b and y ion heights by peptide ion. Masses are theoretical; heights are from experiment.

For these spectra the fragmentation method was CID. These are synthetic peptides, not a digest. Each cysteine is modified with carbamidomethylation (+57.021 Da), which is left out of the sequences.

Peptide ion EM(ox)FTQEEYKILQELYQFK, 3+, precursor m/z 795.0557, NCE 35
277.085 <5> <b2>
293.155 <1> <y4²⁺>
294.181 <14> <y2>
414.219 <5> <y6²⁺>
422.240 <14> <y3>
424.154 <5> <b3>
478.248 <5> <y7²⁺>
525.201 <9> <b4>
534.790 <10> <y8²⁺>
585.303 <86> <y4>
591.332 <14> <y9²⁺>
601.755 <9> <b9²⁺>
653.260 <6> <b5>
655.379 <29> <y10²⁺>
658.297 <13> <b10²⁺>
698.387 <67> <y5>
714.839 <15> <b11²⁺>
736.911 <23> <y11²⁺>
782.303 <6> <b6>
801.432 <9> <y12²⁺>
827.430 <68> <y6>
843.390 <15> <b13²⁺>
865.954 <32> <y13²⁺>
899.932 <16> <b14²⁺>
911.345 <9> <b7>
929.983 <34> <y14²⁺>
955.488 <97> <y7>
980.507 <68> <y15²⁺>
981.464 <19> <b15²⁺>
1045.493 <13> <b16²⁺>
1054.041 <100> <y16²⁺>
1068.572 <32> <y8>
1074.408 <7> <b8>
1119.027 <10> <b17²⁺>
1127.559 <4> <y17²⁺>
1181.656 <8> <y9>
1202.503 <4> <b9>
1309.751 <2> <y10>
1315.588 <3> <b10>
1428.672 <1> <b11>
1472.815 <1> <y11>
1556.730 <1> <b12>
1685.773 <1> <b13>

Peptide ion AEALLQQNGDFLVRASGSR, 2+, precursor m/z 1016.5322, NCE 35
319.172 <1> <y3>
385.208 <4> <b4>
406.204 <4> <y4>
477.242 <10> <y5>
496.785 <8> <y9²⁺>
498.292 <5> <b5>
554.299 <2> <y10²⁺>
626.351 <5> <b6>
633.343 <3> <y6>
732.411 <2> <y7>
754.409 <5> <b7>
767.890 <2> <y14²⁺>
778.415 <3> <b14²⁺>
824.432 <5> <y15²⁺>
845.495 <3> <y8>
857.450 <1> <b16²⁺>
868.452 <3> <b8>
880.974 <2> <y16²⁺>
916.492 <87> <y17²⁺>
925.474 <3> <b9>
929.476 <1> <b18²⁺>
992.564 <100> <y9>
1040.501 <12> <b10>
1107.591 <2> <y10>
1164.612 <5> <y11>
1187.569 <1> <b11>
1278.655 <1> <y12>
1300.653 <1> <b12>
1399.722 <1> <b13>
1406.714 <1> <y13>
1534.772 <1> <y14>
1555.823 <8> <b14>
1626.860 <1> <b15>
1647.856 <1> <y15>
1713.892 <2> <b16>
1770.913 <1> <b17>
1831.977 <1> <y17>
1857.945 <4> <b18>

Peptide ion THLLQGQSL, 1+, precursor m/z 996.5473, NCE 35
347.193 <1> <y3>
352.198 <20> <b3>
404.214 <1> <y4>
465.282 <22> <b4>
532.273 <11> <y5>
593.341 <44> <b5>
645.357 <21> <y6>
650.362 <19> <b6>
758.441 <22> <y7>
778.421 <100> <b7>
865.453 <63> <b8>
895.500 <7> <y8>

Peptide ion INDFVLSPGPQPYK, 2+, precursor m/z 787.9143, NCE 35
228.134 <1> <b2>
310.176 <2> <y2>
343.161 <6> <b3>
407.229 <31> <y3>
437.227 <1> <y8²⁺>
490.230 <6> <b4>
535.287 <1> <y4>
543.303 <4> <y10²⁺>
589.298 <31> <b5>
632.340 <12> <y5>
674.351 <10> <y12²⁺>
689.362 <9> <y6>
702.382 <40> <b6>
731.372 <5> <y13²⁺>
873.446 <100> <y8>
886.467 <1> <b8>
943.488 <6> <b9>
986.531 <49> <y9>
1040.541 <1> <b10>
1085.599 <18> <y10>
1168.600 <31> <b11>
1232.667 <5> <y11>
1265.652 <1> <b12>
1347.694 <6> <y12>
1428.716 <7> <b13>
1461.737 <1> <y13>

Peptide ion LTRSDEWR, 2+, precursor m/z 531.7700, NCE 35
175.119 <5> <y1>
215.139 <1> <b2>
287.153 <1> <b5²⁺>
303.138 <1> <y4²⁺>
361.198 <100> <y2>
371.240 <3> <b3>
424.704 <2> <y6²⁺>
444.714 <1> <b7²⁺>
458.272 <2> <b4>
475.228 <3> <y7²⁺>
490.241 <30> <y3>
573.299 <52> <b5>
605.268 <2> <y4>
692.300 <10> <y5>
702.342 <87> <b6>
848.401 <1> <y6>
888.421 <9> <b7>
949.449 <1> <y7>

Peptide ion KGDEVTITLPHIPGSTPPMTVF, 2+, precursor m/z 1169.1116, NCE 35
366.202 <1> <y3>
430.193 <1> <b4>
497.243 <1> <y4>
529.262 <6> <b5>
594.296 <3> <y5>
596.322 <4> <b11²⁺>
630.309 <4> <b6>
642.326 <2> <y12²⁺>
652.864 <1> <b12²⁺>
691.348 <58> <y6>
701.390 <1> <b13²⁺>
743.393 <22> <b7>
747.395 <1> <y14²⁺>
773.417 <1> <b15²⁺>
792.396 <6> <y7>
823.941 <1> <b16²⁺>
844.441 <10> <b8>
854.461 <2> <y16²⁺>
872.467 <2> <b17²⁺>
879.428 <1> <y8>
936.450 <2> <y9>
954.519 <1> <y18²⁺>
957.525 <56> <b9>
986.514 <10> <b19²⁺>
1033.502 <100> <y10>
1054.578 <3> <b10>
1076.553 <1> <y20²⁺>
1146.586 <8> <y11>

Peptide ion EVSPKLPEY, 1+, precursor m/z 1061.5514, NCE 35
311.124 <1> <y2>
316.150 <1> <b3>
408.177 <13> <y3>
413.203 <1> <b4>
521.261 <9> <y4>
541.298 <14> <b5>
649.356 <3> <y5>
654.382 <100> <b6>
746.408 <49> <y6>
751.435 <2> <b7>
833.440 <14> <y7>
880.477 <14> <b8>
932.509 <7> <y8>

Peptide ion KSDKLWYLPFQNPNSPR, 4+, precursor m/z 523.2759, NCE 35
153.757 <1> <b4³⁺>
166.084 <1> <b3²⁺>
175.119 <1> <y1>
180.106 <1> <y3²⁺>
191.452 <1> <b5³⁺>
216.134 <1> <b2>
230.132 <1> <b4²⁺>
237.127 <1> <y4²⁺>
253.478 <1> <b6³⁺>
272.172 <4> <y2>
285.653 <86> <y5²⁺>
331.161 <1> <b3>
345.527 <1> <b8³⁺>
359.204 <12> <y3>
377.878 <11> <b9³⁺>
379.713 <2> <b6²⁺>
406.704 <7> <y7²⁺>
459.256 <2> <b4>
461.245 <6> <b7²⁺>
473.247 <14> <y4>
480.238 <1> <y8²⁺>
517.787 <1> <b8²⁺>
528.765 <1> <y9²⁺>
539.952 <3> <b13³⁺>
566.313 <27> <b9²⁺>
570.299 <92> <y5>
572.340 <18> <b5>
577.967 <2> <b14³⁺>
585.307 <1> <y10²⁺>
587.314 <1> <y14³⁺>
606.977 <3> <b15³⁺>
639.848 <100> <b10²⁺>
654.667 <4> <y16³⁺>
684.342 <40> <y6>
703.877 <73> <b11²⁺>
758.420 <2> <b6>
759.878 <1> <y12²⁺>
760.898 <98> <b12²⁺>
809.425 <1> <b13²⁺>
812.401 <1> <y7>
816.420 <1> <y13²⁺>
866.446 <1> <b14²⁺>
880.468 <1> <y14²⁺>
909.962 <1> <b15²⁺>
921.483 <1> <b7>
958.489 <1> <b16²⁺>
959.469 <1> <y8>
981.497 <1> <y16²⁺>
1034.567 <1> <b8>
1056.522 <1> <y9>
1131.620 <1> <b9>
1278.688 <1> <b10>
1406.747 <1> <b11>

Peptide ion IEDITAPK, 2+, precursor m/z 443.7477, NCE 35
147.113 <3> <y1>
243.134 <34> <b2>
244.166 <9> <y2>
265.171 <1> <y5²⁺>
315.203 <7> <y3>
358.161 <13> <b3>
387.206 <2> <y7²⁺>
416.250 <20> <y4>
471.245 <5> <b4>
529.334 <7> <y5>
572.293 <2> <b5>
643.330 <3> <b6>
644.361 <100> <y6>
740.383 <1> <b7>
773.404 <20> <y7>

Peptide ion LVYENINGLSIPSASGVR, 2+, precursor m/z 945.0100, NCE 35
274.187 <1> <y2>
331.209 <3> <y3>
376.223 <1> <b3>
418.241 <7> <y4>
437.243 <1> <y9²⁺>
489.278 <3> <y5>
505.266 <2> <b4>
522.296 <1> <y11²⁺>
576.310 <4> <y6>
579.317 <1> <y12²⁺>
619.309 <5> <b5>
635.859 <1> <y13²⁺>
692.881 <1> <y14²⁺>
732.393 <17> <b6>
757.402 <2> <y15²⁺>
786.447 <50> <y8>
838.934 <20> <y16²⁺>
846.436 <11> <b7>
873.479 <100> <y9>
888.468 <1> <y17²⁺>
903.457 <7> <b8>
986.563 <15> <y10>
1016.541 <50> <b9>
1043.584 <36> <y11>
1103.573 <23> <b10>
1157.627 <60> <y12>
1216.657 <80> <b11>
1270.711 <10> <y13>
1313.710 <1> <b12>
1384.754 <14> <y14>
1400.742 <2> <b13>
1471.779 <5> <b14>
1513.797 <4> <y15>
1558.811 <4> <b15>
1615.833 <1> <b16>
1676.860 <2> <y16>
1714.901 <5> <b17>
1775.929 <1> <y17>

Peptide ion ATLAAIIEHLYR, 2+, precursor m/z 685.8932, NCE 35
286.176 <5> <b3>
338.182 <21> <y2>
357.213 <9> <b4>
428.250 <19> <b5>
451.266 <17> <y3>
472.272 <8> <y7²⁺>
507.790 <13> <y8²⁺>
517.306 <3> <b10²⁺>
541.334 <23> <b6>
543.309 <23> <y9²⁺>
588.325 <54> <y4>
599.851 <38> <y10²⁺>
650.375 <9> <y11²⁺>
654.419 <19> <b7>
717.368 <65> <y5>
783.461 <7> <b8>
830.452 <100> <y6>
920.520 <12> <b9>
943.536 <78> <y7>
1014.573 <56> <y8>
1033.604 <25> <b10>
1085.610 <17> <y9>
1196.667 <16> <b11>
1198.694 <4> <y10>

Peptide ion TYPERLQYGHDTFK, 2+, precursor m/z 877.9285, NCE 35
265.118 <1> <b2>
294.181 <3> <y2>
362.171 <1> <b3>
395.229 <23> <y3>
434.203 <1> <y7²⁺>
491.214 <2> <b4>
498.233 <1> <y8²⁺>
510.256 <10> <y4>
526.264 <1> <b8²⁺>
623.304 <7> <b10²⁺>
632.825 <8> <y10²⁺>
647.315 <12> <y5>
680.818 <15> <b11²⁺>
704.336 <16> <y6>
731.341 <27> <b12²⁺>
745.873 <100> <y12²⁺>
760.399 <11> <b6>
804.876 <38> <b13²⁺>
827.405 <6> <y13²⁺>
867.400 <19> <y7>
888.457 <20> <b7>
995.458 <3> <y8>
1051.521 <22> <b8>
1108.542 <22> <y9>
1245.601 <21> <b10>
1264.643 <4> <y10>
1360.628 <46> <b11>
1393.686 <1> <y11>
1461.676 <4> <b12>
1490.739 <12> <y12>
1608.744 <2> <b13>

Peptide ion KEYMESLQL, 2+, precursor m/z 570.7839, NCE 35
258.145 <2> <b2>
260.160 <17> <y2>
341.149 <1> <b5²⁺>
373.245 <4> <y3>
384.665 <1> <b6²⁺>
421.208 <10> <b3>
441.207 <19> <b7²⁺>
460.277 <23> <y4>
505.237 <100> <b8²⁺>
552.249 <31> <b4>
589.319 <12> <y5>
681.291 <58> <b5>
720.360 <7> <y6>
768.323 <21> <b6>
881.407 <56> <b7>
883.423 <5> <y7>
1009.466 <46> <b8>
1012.466 <1> <y8>

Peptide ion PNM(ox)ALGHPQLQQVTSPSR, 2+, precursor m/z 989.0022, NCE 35
359.138 <7> <b3>
359.204 <7> <y3>
430.175 <3> <b4>
446.236 <6> <y4>
481.729 <1> <b9²⁺>
508.280 <1> <y9²⁺>
543.260 <3> <b5>
547.283 <10> <y5>
572.309 <1> <y10²⁺>
600.281 <2> <b6>
602.301 <1> <b11²⁺>
620.836 <1> <y11²⁺>
646.352 <6> <y6>
666.330 <1> <b12²⁺>
689.365 <2> <y12²⁺>
717.876 <3> <y13²⁺>
737.340 <38> <b7>
766.388 <1> <b14²⁺>
774.410 <7> <y7>
774.418 <7> <y14²⁺>
809.904 <3> <b15²⁺>
834.393 <1> <b8>
858.430 <3> <b16²⁺>
902.469 <7> <y8>
962.451 <7> <b9>
1015.553 <5> <y9>
1075.535 <5> <b10>
1143.612 <1> <y10>
1203.594 <4> <b11>
1240.664 <100> <y11>
1331.652 <2> <b12>
1377.723 <12> <y12>
1430.721 <5> <b13>
1434.745 <18> <y13>
1531.769 <2> <b14>
1547.829 <3> <y14>
1618.801 <6> <b15>
1618.866 <6> <y15>
1765.901 <1> <y16>
1802.885 <1> <b17>